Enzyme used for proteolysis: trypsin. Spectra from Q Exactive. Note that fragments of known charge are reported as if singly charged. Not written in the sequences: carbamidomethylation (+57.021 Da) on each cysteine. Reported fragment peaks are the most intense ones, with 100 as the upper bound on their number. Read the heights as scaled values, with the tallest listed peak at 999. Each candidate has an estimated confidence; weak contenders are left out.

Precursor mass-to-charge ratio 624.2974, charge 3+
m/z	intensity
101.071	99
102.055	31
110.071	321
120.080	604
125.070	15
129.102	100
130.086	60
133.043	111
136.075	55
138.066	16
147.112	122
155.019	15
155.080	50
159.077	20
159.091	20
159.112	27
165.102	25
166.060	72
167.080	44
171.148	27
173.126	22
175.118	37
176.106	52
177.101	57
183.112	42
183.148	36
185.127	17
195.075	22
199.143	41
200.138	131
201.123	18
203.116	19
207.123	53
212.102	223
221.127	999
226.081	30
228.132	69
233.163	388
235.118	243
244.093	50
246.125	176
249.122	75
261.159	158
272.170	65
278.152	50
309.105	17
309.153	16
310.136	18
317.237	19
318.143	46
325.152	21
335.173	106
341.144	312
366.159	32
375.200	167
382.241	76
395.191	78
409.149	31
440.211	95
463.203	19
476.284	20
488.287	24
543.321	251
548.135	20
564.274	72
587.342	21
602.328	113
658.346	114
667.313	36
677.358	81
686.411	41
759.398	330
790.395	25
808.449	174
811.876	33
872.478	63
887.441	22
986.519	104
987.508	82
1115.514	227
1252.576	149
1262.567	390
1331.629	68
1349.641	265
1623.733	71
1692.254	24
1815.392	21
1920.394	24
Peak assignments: 147.112 is y1 | 278.152 is y2 | 335.173 is y3 | 602.328 is y6 | 790.395 is y8 | 887.441 is y9 | 1115.514 is y13 | 1252.576 is y14 | 1349.641 is y15 | 811.876 is y17 2+ | 249.122 is b2 | 409.149 is b3 | 129.102 is y1-H2O | 130.086 is y1-NH3 | 318.143 is y3-NH3 | 221.127 is a2 | 212.102 is internal GGP | 463.203 is internal PHGGGG | 110.071 is immonium H | 120.080 is immonium F | 133.043 is immonium C(cam)
Possible peptides:
1. TFCIPHGGGGPGMGPIGMK 99%
Molecular formula: C81H127N23O22S3 | Share of listed intensity explained: 42% | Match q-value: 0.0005 | Measured neutral mass: 1869.870 Da